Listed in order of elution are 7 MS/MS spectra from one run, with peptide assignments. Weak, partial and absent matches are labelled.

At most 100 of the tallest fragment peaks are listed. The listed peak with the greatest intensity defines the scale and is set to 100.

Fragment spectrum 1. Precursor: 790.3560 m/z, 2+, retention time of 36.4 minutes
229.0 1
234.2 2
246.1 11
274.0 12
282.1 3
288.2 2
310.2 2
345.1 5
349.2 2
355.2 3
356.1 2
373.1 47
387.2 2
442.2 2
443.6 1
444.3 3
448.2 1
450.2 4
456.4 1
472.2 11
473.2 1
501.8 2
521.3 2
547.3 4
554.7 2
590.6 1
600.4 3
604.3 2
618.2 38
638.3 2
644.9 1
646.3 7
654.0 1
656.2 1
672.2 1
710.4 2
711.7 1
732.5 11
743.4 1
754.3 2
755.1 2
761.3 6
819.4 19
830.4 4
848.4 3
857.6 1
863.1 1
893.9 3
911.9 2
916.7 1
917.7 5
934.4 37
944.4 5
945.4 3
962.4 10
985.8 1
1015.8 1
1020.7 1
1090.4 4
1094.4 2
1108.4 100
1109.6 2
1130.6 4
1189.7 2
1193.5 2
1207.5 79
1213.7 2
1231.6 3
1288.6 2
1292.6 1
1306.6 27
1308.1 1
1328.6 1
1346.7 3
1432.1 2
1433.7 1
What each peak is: 234.2 = y(2); 349.2 = y(3); 450.2 = y(4); 521.3 = y(5); 618.2 = y(6); 732.5 = y(7); 819.4 = y(8); 934.4 = y(9); 1108.4 = y(10); 554.7 = y(10)^2+; 1207.5 = y(11); 604.3 = y(11)^2+; 1306.6 = y(12); 274.0 = b(2); 373.1 = b(3); 472.2 = b(4); 646.3 = b(5); 761.3 = b(6); 848.4 = b(7); 962.4 = b(8); 1130.6 = b(10); 1231.6 = b(11); 1346.7 = b(12); 600.4 = y(6)-18; 1090.4 = y(10)-18; 1288.6 = y(12)-18; 355.2 = b(3)-18; 830.4 = b(7)-18; 944.4 = b(8)-18; 1213.7 = b(11)-18; 246.1 = a(2); 345.1 = a(3); 444.3 = a(4); 473.2 = b(4) iso1; 1109.6 = y(10) iso1
Proposed peptide: C[+57.0215]LVVC[+71.0371]DSNPATDSK (prob. 90%)
Modified residues: carbamidomethylation on C1 and propionamide on C5; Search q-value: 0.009; Neutral mass: 1578.697 Da

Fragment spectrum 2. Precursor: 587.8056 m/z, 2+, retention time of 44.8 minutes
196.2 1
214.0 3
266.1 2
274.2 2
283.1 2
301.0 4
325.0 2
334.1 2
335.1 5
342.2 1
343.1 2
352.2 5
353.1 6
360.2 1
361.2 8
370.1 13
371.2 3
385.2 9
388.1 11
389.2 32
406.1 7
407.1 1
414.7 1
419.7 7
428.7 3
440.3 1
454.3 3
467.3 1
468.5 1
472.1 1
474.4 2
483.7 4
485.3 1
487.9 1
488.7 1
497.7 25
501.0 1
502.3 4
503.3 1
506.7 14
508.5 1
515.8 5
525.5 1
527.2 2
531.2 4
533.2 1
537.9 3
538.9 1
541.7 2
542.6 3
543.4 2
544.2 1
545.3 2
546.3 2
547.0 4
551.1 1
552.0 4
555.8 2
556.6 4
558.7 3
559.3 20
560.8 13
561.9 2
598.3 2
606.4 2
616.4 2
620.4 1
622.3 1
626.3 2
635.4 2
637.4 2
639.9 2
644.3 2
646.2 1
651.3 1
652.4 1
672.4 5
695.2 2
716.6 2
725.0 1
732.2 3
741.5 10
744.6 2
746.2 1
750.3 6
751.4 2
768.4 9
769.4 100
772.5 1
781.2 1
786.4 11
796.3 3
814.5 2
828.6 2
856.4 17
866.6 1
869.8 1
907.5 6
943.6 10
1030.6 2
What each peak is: 389.2 = y(3); 502.3 = y(4); 559.3 = y(5); 672.4 = y(6); 769.4 = y(7); 385.2 = y(7)^2+; 856.4 = y(8); 428.7 = y(8)^2+; 943.6 = y(9); 1030.6 = y(10); 515.8 = y(10)^2+; 406.1 = b(5); 616.4 = b(7); 786.4 = b(9); 506.7 = y(10)-18^2+; 214.0 = b(3)-18; 301.0 = b(4)-18; 388.1 = b(5)-18; 598.3 = b(7)-18; 768.4 = b(9)-18; 407.1 = b(5) iso1; 503.3 = y(4) iso1
Proposed peptide: GSSSSPLGIS[+27.9949]VR (prob. 85%)
Modified residues: formylation on S10; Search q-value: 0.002; Neutral mass: 1173.597 Da

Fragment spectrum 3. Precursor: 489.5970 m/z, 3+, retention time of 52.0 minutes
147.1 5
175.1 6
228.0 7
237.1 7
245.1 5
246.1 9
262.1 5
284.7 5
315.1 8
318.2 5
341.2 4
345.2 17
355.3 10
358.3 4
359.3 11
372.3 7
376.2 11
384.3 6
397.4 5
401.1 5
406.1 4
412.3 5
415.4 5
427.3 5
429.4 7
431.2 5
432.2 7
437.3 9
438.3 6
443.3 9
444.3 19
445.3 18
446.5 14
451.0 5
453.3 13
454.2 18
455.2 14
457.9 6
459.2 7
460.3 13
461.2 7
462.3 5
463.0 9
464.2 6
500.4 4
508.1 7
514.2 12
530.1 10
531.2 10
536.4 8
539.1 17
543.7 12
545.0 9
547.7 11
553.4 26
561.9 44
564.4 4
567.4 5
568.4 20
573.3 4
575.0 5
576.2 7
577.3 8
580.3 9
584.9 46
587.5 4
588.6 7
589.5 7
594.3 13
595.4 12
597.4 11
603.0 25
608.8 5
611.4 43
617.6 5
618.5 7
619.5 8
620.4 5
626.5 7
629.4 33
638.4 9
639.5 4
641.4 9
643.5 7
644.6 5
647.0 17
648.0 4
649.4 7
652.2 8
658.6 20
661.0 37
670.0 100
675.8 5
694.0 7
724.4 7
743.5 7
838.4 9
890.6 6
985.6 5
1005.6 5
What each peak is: 147.1 = y(1); 246.1 = y(2); 345.2 = y(3); 629.4 = y(5); 743.5 = y(6); 372.3 = y(6)^2+; 890.6 = y(7); 1005.6 = y(8); 584.9 = y(9)^2+; 641.4 = y(10)^2+; 670.0 = y(11)^2+; 577.3 = b(5); 724.4 = b(6); 838.4 = b(7); 985.6 = b(8); 561.9 = b(9)^2+; 661.0 = b(11)^2+; 444.3 = b(4)-18; 611.4 = b(10)^2+ or y(5)-18
Proposed peptide: KGIYS[+27.9949]FNFHVVK (prob. 90%)
Modified residues: formylation on S5; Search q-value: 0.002; Neutral mass: 1465.769 Da

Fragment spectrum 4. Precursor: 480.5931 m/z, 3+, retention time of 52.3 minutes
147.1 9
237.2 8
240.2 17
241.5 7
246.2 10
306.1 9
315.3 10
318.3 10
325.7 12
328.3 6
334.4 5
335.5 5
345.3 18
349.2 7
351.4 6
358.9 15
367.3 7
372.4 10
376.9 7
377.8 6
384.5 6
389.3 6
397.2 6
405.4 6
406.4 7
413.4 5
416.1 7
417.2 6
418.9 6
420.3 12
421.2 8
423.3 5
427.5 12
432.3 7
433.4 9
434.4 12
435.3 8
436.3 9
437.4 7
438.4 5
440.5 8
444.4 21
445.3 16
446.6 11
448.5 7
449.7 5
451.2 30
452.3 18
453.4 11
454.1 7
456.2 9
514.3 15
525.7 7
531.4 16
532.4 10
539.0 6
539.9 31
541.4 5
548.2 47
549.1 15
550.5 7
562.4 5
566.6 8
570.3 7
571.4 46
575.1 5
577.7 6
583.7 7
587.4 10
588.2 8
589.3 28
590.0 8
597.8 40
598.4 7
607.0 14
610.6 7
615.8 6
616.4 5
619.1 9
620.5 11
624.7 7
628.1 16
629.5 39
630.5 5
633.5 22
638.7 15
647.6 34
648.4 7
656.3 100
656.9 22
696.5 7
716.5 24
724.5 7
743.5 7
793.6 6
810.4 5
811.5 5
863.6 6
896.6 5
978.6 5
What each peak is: 147.1 = y(1); 246.2 = y(2); 345.3 = y(3); 629.5 = y(5); 315.3 = y(5)^2+; 716.5 = y(6); 358.9 = y(6)^2+; 863.6 = y(7); 978.6 = y(8); 571.4 = y(9)^2+; 628.1 = y(10)^2+; 656.3 = y(11)^2+; 724.5 = b(6); 811.5 = b(7); 548.2 = b(9)^2+; 597.8 = b(10)^2+; 647.6 = b(11)^2+; 444.4 = b(4)-18; 434.4 = a(4); 630.5 = y(5) iso1
Proposed peptide: KGIYS[+27.9949]FSFHVVK (prob. 80%) / KGIYSFS[+27.9949]FHVVK (prob. 5%)
Same sequence; the site is what is uncertain.
Neutral mass: 1438.757 Da

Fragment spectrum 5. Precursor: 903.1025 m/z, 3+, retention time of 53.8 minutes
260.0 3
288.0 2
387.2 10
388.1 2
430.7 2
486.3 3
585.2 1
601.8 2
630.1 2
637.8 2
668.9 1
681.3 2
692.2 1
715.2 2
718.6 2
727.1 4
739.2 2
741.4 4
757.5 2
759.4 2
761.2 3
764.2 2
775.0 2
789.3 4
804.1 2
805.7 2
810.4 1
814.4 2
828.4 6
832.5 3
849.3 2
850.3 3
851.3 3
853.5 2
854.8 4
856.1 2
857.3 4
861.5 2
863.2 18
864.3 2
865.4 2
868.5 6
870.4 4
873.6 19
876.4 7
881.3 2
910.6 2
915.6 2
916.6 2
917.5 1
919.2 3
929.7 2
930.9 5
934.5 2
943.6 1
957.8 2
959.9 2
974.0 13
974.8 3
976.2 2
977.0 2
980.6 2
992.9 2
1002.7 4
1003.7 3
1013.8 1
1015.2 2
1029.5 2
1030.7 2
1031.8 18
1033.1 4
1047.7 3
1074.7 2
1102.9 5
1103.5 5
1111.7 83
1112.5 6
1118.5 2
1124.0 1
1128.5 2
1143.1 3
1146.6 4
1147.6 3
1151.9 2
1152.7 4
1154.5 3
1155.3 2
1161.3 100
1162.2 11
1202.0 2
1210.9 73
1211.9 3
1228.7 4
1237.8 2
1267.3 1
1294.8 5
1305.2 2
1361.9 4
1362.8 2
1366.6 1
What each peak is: 741.4 = y(7); 828.4 = y(8); 1146.6 = y(12); 789.3 = y(16)^2+; 873.6 = y(18)^2+; 974.0 = y(20)^2+; 1031.8 = y(21)^2+; 1111.7 = y(22)^2+; 1161.3 = y(23)^2+; 1210.9 = y(24)^2+; 387.2 = b(3); 486.3 = b(4); 1128.5 = y(12)-18; 260.0 = a(2); 388.1 = b(3) iso1; 1147.6 = y(12) iso1
Proposed peptide: C[+71.0371]LVVC[+57.0215]DSNPATDSKGSSSSPLGISVR (prob. 75%)
Neutral mass: 2706.286 Da

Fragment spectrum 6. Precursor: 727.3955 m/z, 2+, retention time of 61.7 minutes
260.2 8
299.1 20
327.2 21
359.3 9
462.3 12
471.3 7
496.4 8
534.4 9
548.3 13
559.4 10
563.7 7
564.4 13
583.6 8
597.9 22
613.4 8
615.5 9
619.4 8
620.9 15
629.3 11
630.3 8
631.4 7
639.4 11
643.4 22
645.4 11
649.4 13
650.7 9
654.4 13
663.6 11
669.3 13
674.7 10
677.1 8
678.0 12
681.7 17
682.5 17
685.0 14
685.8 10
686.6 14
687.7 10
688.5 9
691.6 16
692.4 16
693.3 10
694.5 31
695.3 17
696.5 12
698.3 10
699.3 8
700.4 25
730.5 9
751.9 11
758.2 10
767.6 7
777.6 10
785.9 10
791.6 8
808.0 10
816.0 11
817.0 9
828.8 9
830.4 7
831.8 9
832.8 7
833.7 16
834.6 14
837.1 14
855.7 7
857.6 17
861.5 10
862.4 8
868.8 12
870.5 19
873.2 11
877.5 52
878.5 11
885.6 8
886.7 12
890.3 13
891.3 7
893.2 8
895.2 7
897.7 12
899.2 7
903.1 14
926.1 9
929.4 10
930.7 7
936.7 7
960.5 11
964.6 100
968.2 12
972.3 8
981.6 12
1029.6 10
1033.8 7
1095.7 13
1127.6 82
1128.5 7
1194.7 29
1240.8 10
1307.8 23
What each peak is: 260.2 = y(2); 359.3 = y(3); 496.4 = y(4); 643.4 = y(5); 730.5 = y(6); 877.5 = y(7); 964.6 = y(8); 1127.6 = y(9); 564.4 = y(9)^2+; 1240.8 = y(10); 620.9 = y(10)^2+; 649.4 = y(11)^2+; 327.2 = b(3); 1095.7 = b(9); 559.4 = b(5)-18; 462.3 = a(4); 878.5 = y(7) iso1; 1128.5 = y(9) iso1
Proposed peptide: [+27.9949]-KGIYSFSFHVIK (prob. 50%) / K[+27.9949]GIYSFSFHVIK (prob. 35%)
Same sequence; the site is what is uncertain.
Neutral mass: 1452.776 Da

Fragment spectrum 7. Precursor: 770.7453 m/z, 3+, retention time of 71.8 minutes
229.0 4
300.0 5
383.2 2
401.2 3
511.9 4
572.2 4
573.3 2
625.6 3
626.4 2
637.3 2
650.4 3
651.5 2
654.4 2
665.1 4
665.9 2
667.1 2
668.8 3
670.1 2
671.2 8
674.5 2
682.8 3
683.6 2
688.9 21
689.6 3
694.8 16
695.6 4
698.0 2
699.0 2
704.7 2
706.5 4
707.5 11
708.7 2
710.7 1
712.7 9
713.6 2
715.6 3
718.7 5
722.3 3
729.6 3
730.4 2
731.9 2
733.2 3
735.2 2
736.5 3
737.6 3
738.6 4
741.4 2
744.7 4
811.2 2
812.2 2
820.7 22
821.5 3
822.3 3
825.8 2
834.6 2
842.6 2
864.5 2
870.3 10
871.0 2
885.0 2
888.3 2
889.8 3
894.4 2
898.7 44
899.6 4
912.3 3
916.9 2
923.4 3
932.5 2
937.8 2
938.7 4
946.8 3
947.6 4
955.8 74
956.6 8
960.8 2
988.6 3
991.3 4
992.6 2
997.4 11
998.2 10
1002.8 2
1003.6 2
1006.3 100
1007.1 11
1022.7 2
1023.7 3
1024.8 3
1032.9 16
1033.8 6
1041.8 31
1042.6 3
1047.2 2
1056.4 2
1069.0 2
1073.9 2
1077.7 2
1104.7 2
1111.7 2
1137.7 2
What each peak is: 650.4 = y(5); 707.5 = y(11)^2+; 820.7 = y(13)^2+; 870.3 = y(14)^2+; 898.7 = y(15)^2+; 955.8 = y(16)^2+; 1006.3 = y(17)^2+; 1041.8 = y(18)^2+; 694.8 = y(18)^3+; 229.0 = b(2); 300.0 = b(3); 401.2 = b(4); 572.2 = b(6); 671.2 = b(7); 688.9 = y(18)-18^3+; 712.7 = y(19)-18^3+ or y(19)-17^3+; 997.4 = y(17)-18^2+ or y(17)-17^2+; 1032.9 = y(18)-18^2+ or y(18)-17^2+; 573.3 = b(6) iso1; 651.5 = y(5) iso1
Proposed peptide: [+27.9949]-EAATNGVLLYLDKEDKVYLK (prob. 90%)
Modified residues: formylation on the N-terminus; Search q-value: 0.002; Neutral mass: 2309.214 Da

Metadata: The study covers Mus musculus and Rattus norvegicus. Experimental condition: material: brain membrane fraction; treatment: affinity purification with anti-CBLN4; method: Orbitrap Elite, CID top10. For digestion, trypsin was used. Fragmented using CID. Fragment masses are of low resolution, good to about 0.5 m/z.